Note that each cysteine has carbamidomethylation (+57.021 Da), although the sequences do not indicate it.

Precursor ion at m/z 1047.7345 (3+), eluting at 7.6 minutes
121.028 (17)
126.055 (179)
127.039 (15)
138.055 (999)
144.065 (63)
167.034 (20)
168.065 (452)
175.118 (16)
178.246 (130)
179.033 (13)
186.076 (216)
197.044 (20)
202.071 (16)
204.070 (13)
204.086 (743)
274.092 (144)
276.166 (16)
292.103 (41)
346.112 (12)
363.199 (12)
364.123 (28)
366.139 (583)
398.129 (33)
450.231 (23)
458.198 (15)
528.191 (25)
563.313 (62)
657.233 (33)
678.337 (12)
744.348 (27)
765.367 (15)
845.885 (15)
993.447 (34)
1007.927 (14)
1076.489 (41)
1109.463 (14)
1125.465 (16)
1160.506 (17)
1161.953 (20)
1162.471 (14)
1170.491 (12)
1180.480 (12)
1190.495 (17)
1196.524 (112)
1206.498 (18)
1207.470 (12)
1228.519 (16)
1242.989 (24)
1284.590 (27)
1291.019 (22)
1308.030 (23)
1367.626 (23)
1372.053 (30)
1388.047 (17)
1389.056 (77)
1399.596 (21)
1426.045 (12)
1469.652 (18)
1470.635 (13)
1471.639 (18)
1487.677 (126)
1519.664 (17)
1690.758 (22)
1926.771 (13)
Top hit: NNSDISSTR with an N-glycan of about 2148 Da, composition not settled
Reliability: good, 90%
Measured neutral mass: 3140.182 Da
Annotated peaks: 138.055 -> HexNAc fragment | 144.065 -> HexNAc fragment | 168.065 -> HexNAc-2H2O | 175.118 -> y1 | 186.076 -> HexNAc-H2O | 204.086 -> HexNAc | 274.092 -> NeuAc-H2O | 276.166 -> y2 | 292.103 -> NeuAc | 363.199 -> y3 | 366.139 -> HexHexNAc | 450.231 -> y4 | 528.191 -> Hex2HexNAc | 563.313 -> y5 | 657.233 -> HexHexNAcNeuAc | 678.337 -> y6 | 765.367 -> y7 | 993.447 -> Y0 | 1196.524 -> Y1 | 1399.596 -> Y2

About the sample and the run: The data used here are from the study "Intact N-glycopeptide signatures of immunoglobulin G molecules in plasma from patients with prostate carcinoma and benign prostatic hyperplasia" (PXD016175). Sampled organism(s): Homo sapiens. Sample details: material: blood plasma, purified IgG; clinical group: benign prostatic hyperplasia; extract: HILIC N-glycopeptide enrichment. Enzyme used for proteolysis: trypsin. Mass spectrometer Orbitrap Fusion Lumos, fragmentation HCD.